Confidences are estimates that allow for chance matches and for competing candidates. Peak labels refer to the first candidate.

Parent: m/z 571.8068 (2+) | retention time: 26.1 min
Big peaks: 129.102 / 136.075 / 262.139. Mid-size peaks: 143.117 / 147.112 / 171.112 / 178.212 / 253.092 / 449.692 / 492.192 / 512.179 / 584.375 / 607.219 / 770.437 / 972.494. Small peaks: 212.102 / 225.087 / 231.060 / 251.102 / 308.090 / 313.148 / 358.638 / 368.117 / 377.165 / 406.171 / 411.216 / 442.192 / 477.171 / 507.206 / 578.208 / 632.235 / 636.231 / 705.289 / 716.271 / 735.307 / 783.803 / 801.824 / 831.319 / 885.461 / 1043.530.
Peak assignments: y1 147.112 | y5 584.375 | y7 770.437 | y8 885.461 | y9 972.494 | y10 1043.530 | b2 171.112 | y1-H2O 129.102 | a2 143.117
Proposed peptide: VASDGEPLNLK
P(correct): 99%
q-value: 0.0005; Residues whose order the peaks leave open: G5-E6, P7-L10

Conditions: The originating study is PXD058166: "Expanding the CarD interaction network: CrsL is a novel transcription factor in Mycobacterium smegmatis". organism=Mycolicibacterium smegmatis. Experimental condition: material: cells; genotype: CarD-FLAG; treatment: anhydrotetracycline induction; dose: 1 ng/mL anhydrotetracycline; time: stationary phase (24 h); medium: Middlebrook 7H9 with 0.2% glycerol and 0.05% Tween 80; extract: anti-FLAG immunoprecipitation eluate. The proteins were cleaved with trypsin. Setup: Orbitrap Fusion Lumos, HCD.